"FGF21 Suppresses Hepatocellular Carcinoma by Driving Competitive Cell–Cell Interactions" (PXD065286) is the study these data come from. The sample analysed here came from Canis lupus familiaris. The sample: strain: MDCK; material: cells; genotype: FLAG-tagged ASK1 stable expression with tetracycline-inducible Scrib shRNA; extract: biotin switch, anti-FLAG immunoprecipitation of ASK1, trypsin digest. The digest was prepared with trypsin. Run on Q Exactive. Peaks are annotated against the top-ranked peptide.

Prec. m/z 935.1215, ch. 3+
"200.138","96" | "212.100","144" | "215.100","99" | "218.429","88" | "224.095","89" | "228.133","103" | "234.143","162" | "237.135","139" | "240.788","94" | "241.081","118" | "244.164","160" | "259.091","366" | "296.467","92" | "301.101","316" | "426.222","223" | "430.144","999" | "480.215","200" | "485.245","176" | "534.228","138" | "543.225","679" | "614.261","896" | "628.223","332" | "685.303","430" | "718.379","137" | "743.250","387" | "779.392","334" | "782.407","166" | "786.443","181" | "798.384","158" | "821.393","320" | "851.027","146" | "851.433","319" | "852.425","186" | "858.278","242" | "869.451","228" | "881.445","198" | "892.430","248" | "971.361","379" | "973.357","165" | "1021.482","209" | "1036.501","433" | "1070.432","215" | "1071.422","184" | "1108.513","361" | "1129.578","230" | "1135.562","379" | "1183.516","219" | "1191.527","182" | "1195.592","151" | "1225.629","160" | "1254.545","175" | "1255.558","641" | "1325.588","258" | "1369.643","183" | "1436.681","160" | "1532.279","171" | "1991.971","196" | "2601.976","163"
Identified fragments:
- y12, 1255.558
- b9, 1036.501
- b10, 1135.562
- y11, 1108.513
- b7, 779.392
- y8, 821.393
- y9, 892.430
- y10, 1021.482
- b4, 480.215
- b21-H2O^2, 1191.527
- y2, 234.143
- b2, 237.135
Putative IDs:
1. VHNESVLEQVWNIFSEASSNEAVSK - 0.90
Modified residues: none | Calculated mass: 2802.3461 Da | Precursor error: -1.2 ppm | Matched intensity: 25% | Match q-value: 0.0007 | Stretches of unproven order: V1-H2, N3-E4, S5-L7, E8-Q9, W11-I13, S18-V23, S24-K25